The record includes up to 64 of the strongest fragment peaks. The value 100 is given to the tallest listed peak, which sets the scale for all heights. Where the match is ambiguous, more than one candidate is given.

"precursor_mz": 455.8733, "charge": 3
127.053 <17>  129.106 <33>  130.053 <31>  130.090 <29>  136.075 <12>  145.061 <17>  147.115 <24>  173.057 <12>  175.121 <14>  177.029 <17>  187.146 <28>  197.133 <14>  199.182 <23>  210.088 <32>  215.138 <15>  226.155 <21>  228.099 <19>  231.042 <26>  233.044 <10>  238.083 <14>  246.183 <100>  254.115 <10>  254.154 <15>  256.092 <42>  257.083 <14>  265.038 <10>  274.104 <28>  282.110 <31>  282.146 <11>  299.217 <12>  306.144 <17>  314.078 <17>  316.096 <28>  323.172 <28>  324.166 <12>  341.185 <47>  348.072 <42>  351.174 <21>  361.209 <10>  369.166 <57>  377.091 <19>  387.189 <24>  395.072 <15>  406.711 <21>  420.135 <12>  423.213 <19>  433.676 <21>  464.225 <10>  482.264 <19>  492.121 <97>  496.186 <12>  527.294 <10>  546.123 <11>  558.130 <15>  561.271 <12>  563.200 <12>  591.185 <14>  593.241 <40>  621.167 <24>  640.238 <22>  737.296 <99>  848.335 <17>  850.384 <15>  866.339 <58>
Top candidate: DGTLIPC[+305.0682]DVK (prob. 0.75)
Neutral mass: 1364.598 Da
Ions assigned: y2 at 246.183, y5 at 866.339, b3-18 at 256.092, b3 at 274.104, b4 at 387.189, int. PC[+305.0682]D at 621.167, y1 at 147.115, y5(2+) at 433.676, b5-18 at 482.264, a2 at 145.061, y5-18 at 848.335, b2 at 173.057, y3 at 361.209

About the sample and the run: Sample details: organism: Physcomitrella patens. Protease used: trypsin. Spectra were acquired on TripleTOF 5600.